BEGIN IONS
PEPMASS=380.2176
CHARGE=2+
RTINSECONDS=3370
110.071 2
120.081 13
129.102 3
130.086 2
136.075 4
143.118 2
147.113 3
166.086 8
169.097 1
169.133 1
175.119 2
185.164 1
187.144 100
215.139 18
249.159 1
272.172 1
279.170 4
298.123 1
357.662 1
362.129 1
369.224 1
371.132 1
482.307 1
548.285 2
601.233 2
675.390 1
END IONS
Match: PAVHAHK [long shot]
Ions assigned: [(147.113, "y1"), (169.097, "b2"), (129.102, "y1-18"), (130.086, "y1-17"), (110.071, "imm(H)")]

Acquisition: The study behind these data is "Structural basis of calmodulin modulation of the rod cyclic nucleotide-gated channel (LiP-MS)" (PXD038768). Species of origin: Bos taurus. Conditions of this sample: material: rod outer segment membranes. Proteins were proteolysed with trypsin. Setup: Orbitrap Exploris 480, HCD.